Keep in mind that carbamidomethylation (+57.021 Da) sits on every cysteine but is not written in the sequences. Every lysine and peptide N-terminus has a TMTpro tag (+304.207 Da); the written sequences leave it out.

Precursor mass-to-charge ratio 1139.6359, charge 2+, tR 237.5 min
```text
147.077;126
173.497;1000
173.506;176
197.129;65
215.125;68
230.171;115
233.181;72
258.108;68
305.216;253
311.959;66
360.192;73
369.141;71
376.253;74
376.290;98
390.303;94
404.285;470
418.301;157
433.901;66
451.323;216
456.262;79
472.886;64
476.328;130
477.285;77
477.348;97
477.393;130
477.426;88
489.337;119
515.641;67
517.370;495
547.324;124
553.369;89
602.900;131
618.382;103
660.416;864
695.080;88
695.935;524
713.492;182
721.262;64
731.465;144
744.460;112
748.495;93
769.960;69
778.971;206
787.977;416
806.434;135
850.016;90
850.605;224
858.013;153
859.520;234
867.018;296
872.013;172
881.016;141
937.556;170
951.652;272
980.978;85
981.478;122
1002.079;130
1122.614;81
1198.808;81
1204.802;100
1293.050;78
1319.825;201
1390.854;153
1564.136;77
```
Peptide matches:
1. LKTPGVDAPSWLEEQ (very strong, 99%)
Modifications: only the fixed ones | Chemical formula: C91[13C]14H166N20[15N]4O31 | Theoretical neutral mass: 2277.2502 Da | Mass error: +3.1 ppm | Matched intensity: 40% | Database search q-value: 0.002 | Precursor neutral mass: 2277.257 Da | Order not shown by the fragments: P4-V6
Peaks accounted for: {"b7^2": 660.416, "b8^2": 695.935, "b10^2": 787.977, "b3": 951.652, "tag ion": 305.216, "b2": 850.605, "b10-H2O^2": 778.971, "b7": 1319.825, "b11-H2O^2": 872.013, "b12^2": 937.556, "b1": 418.301, "b8": 1390.854, "b11^2": 881.016, "b13^2": 1002.079, "y1": 147.077, "b9^2": 744.460, "b6": 1204.802, "a1": 390.303, "y2-H2O": 258.108}

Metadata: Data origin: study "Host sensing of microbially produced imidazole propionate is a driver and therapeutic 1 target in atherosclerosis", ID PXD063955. Sample source (organism): Mus musculus. Cleavage enzyme: trypsin. For these measurements the instrument was Orbitrap Fusion and fragmentation was done by HCD.